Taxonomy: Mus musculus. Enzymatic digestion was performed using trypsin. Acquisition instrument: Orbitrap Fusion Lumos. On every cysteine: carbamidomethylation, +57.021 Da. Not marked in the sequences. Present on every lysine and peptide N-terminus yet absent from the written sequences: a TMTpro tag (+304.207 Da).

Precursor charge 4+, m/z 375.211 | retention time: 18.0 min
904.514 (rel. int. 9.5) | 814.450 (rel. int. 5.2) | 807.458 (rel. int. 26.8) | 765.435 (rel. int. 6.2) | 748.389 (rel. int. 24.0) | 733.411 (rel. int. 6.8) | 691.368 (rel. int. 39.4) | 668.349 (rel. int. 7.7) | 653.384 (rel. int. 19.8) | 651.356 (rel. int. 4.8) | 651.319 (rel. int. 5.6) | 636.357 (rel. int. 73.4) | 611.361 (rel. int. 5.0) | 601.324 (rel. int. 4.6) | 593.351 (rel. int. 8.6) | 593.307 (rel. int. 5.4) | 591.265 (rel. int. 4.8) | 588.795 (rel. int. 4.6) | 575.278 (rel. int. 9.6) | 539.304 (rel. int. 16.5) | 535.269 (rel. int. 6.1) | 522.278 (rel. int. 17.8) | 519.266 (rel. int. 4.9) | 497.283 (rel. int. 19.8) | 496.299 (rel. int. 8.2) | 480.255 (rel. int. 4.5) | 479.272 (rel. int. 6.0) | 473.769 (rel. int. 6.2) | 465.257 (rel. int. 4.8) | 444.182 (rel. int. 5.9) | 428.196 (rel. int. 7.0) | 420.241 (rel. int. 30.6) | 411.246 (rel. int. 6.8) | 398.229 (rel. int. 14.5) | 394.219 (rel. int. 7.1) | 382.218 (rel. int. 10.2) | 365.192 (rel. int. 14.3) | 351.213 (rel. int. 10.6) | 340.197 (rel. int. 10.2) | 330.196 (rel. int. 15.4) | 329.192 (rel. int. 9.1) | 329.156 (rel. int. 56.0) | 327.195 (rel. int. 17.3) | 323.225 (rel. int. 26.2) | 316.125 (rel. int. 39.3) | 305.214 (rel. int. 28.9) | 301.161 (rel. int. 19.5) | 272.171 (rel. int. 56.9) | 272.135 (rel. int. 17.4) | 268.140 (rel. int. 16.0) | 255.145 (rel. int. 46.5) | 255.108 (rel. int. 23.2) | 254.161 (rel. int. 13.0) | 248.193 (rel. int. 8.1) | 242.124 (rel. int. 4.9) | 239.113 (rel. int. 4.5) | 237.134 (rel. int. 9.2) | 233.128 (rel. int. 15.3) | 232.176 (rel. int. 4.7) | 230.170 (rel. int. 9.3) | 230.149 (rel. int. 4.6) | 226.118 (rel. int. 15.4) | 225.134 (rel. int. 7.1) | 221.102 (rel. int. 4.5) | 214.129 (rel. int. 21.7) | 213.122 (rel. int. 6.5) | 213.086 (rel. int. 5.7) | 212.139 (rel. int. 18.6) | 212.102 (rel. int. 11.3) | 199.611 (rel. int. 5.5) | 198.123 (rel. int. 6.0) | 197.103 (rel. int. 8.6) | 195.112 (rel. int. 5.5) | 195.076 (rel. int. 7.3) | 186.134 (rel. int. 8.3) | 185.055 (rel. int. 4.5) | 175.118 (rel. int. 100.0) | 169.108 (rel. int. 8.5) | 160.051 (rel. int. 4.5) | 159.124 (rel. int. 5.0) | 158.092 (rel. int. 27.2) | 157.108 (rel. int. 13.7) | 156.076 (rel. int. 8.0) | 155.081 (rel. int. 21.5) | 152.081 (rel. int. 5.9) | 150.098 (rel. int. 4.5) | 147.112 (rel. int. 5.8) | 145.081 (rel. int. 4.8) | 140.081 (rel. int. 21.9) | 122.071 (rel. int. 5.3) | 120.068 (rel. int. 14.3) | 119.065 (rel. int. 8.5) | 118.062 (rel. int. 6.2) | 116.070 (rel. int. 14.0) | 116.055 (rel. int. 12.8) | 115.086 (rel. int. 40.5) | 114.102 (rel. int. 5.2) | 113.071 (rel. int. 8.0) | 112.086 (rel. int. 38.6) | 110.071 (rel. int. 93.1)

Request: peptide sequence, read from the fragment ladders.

The 4+ precursor at m/z 375.211 corresponds to a neutral mass of 1496.815 Da.

y series (read from the C-terminus; start 19.018, water plus a proton):
y1 175.118: +156.100 = R
y2 272.171: +97.053 = P
y ion 653.384: +381.213 = residues not identified by this step
y ion 807.458: +154.074 = a gap that could be G + P
Subtract the last y ion from the whole peptide (MH+): 690.36 = residues not identified by this step

b ladder, read from the N-terminal end, beginning with a proton (1.007):
b1 420.241: +419.234 = D with the terminal +304.21
b2 535.269: +115.028 = D
b3 691.368: +156.099 = R
b4 748.389: +57.021 = G

Joining the ladders at b 748.389 and y 653.384: 97.06 = P

Combined: DDRGP[gap 381.213]PR. These steps give only the mass of each gap.

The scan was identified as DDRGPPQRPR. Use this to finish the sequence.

PQR accounts for the 381.213 gap (calc. 381.212).
The whole peptide comes to 1496.813 Da, against 1496.815 measured.

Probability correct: 99%
Annotated peaks: immonium R-17 = 112.086; y1-18 = 157.108; y1-17 = 158.092; y1 = 175.118; y2-18 = 254.161; y2-17 = 255.145; y2 = 272.171; tag ion = 305.214; y5^2 = 327.195; internal-DRG = 329.156; internal-PQR = 382.218; y3-17 = 411.246; b1 = 420.241; y8-17^2 = 473.769; internal-PPQR = 479.272; b2 = 535.269; y4-17 = 539.304; y5-17 = 636.357; y5 = 653.384; b3 = 691.368; y6-17 = 733.411; b4 = 748.389; y7 = 807.458